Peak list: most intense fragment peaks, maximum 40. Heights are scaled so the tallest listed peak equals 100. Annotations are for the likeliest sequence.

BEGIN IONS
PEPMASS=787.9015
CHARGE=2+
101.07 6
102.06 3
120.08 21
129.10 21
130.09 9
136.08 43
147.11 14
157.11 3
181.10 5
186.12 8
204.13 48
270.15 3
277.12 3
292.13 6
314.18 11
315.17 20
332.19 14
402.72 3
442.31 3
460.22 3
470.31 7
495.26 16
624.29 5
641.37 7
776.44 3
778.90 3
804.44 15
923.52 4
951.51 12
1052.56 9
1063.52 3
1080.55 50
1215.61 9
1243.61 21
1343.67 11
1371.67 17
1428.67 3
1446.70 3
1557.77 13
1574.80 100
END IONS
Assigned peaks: 147.11 y(1), 204.13 y(2), 332.19 y(3), 495.26 y(4), 624.29 y(5), 470.31 b(4), 641.37 b(6), 804.44 b(7), 402.72 b(7)++, 951.51 b(8), 1080.55 b(9), 1243.61 b(10), 1371.67 b(11), 129.10 y(1)-H2O, 130.09 y(1)-NH3, 186.12 y(2)-H2O, 314.18 y(3)-H2O, 315.17 y(3)-NH3, 1063.52 b(9)-NH3, 442.31 a(4), 776.44 a(7), 923.52 a(8), 1052.56 a(9), 1215.61 a(10), 1343.67 a(11), 778.90 parent-H2O++, 1574.80 parent, 277.12 int. FE, 292.13 int. YQ, 101.07 immonium Q, 102.06 immonium E, 120.08 immonium F, 136.08 immonium Y
Interpretation: RSLIGNYFEYQGK [high]
Chemical formula: C72H107N19O21
Monoisotopic mass: 1573.7889 Da
Share of listed intensity explained: 94%
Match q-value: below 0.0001
Protein's organism: Bacillus subtilis

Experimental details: Origin (species): Bacillus subtilis subsp. subtilis str. 168. The protease used was trypsin. Instrument: Q Exactive.